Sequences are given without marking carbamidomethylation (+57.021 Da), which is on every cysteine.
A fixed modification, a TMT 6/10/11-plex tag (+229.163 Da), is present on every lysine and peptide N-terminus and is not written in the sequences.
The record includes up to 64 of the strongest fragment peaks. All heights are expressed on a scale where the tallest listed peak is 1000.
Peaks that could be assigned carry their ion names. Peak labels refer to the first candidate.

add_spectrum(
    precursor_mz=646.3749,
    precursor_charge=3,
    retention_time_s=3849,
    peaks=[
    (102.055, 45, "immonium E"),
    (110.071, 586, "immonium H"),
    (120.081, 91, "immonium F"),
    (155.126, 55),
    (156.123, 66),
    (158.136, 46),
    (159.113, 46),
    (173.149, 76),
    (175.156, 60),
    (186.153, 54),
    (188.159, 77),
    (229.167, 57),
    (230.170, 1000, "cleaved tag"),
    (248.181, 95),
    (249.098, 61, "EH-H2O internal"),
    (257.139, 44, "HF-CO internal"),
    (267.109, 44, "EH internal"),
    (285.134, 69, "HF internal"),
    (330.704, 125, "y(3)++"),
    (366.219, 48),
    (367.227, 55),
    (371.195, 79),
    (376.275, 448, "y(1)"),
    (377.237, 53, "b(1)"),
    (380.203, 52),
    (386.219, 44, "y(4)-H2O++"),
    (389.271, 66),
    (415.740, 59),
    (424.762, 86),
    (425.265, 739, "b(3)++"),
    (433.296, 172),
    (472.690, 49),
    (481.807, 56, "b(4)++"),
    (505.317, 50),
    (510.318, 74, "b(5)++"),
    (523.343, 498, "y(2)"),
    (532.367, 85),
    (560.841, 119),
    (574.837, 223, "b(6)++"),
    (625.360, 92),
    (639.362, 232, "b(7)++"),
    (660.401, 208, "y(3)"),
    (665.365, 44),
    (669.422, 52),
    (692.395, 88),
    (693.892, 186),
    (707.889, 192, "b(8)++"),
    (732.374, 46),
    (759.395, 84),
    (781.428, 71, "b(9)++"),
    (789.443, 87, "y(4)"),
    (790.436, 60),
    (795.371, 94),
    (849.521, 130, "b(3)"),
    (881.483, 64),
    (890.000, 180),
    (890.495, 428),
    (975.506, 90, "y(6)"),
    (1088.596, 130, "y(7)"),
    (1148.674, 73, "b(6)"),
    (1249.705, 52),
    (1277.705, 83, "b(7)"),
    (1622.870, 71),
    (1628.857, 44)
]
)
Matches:
1) FKDLGEEHFK 0.99
Cleavages seen: 8 of 9 | Precursor neutral mass: 1936.103 Da | Residues the ladder does not order: K2-D3

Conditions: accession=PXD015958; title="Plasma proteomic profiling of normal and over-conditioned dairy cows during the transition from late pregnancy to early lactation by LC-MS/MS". Species: Bos taurus. Proteolysis: trypsin. The spectra were recorded on Q Exactive Plus.